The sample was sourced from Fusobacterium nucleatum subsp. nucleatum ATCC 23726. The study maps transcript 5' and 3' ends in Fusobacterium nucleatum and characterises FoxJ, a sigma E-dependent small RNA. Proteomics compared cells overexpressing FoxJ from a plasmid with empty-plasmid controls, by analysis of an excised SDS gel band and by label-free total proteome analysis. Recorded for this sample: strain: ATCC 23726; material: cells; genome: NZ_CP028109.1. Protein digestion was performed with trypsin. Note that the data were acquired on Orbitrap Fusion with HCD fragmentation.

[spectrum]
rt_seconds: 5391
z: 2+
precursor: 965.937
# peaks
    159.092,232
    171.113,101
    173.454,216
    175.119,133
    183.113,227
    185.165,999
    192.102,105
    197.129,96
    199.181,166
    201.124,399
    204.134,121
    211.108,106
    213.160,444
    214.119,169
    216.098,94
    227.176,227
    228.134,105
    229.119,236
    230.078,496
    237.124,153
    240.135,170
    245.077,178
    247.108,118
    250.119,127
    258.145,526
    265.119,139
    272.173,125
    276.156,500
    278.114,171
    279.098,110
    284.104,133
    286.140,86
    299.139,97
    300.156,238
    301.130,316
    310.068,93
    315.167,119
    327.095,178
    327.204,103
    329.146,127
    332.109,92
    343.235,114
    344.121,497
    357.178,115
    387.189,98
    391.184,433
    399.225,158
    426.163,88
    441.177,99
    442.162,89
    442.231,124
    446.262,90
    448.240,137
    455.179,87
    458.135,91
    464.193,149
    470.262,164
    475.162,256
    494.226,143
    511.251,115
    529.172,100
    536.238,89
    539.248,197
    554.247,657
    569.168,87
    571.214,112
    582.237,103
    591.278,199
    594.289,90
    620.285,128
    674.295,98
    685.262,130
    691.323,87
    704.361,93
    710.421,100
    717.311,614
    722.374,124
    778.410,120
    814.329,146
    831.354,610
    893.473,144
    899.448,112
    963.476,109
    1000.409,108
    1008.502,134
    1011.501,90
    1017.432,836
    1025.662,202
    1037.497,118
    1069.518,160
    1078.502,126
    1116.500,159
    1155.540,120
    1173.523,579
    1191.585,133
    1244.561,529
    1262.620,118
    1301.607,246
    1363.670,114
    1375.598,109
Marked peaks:
159.092	immonium W
185.165	a2
213.160	b2
214.119	internal VN
228.134	internal AGV
230.078	internal ND
245.077	internal DE
250.119	internal NY-CO
258.145	y2-H2O
276.156	y2
278.114	internal NY
279.098	internal YD
301.130	internal WN
327.204	b3
329.146	internal VND
344.121	internal NDN
391.184	y3
441.177	internal NYY
442.162	internal YYD
442.231	b4
464.193	internal WNY
475.162	internal NDNM
536.238	y4-H2O
539.248	b5-NH3
554.247	y4
717.311	y5
814.329	y6-NH3
831.354	y6
1000.409	y7-NH3
1017.432	y7
1116.500	y8
1173.523	y9
1244.561	y10
1375.598	y11
ID: IVNDNMAGVWNYYDEK
P(correct): 0.99
Elemental formula: C86H123N21O28S | Calculated mass: 1929.8567 Da | Matched intensity: 55% | Backbone bonds with an ion: 13 of 15 | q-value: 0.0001 | Order taken from the database: I1-V2, E15-K16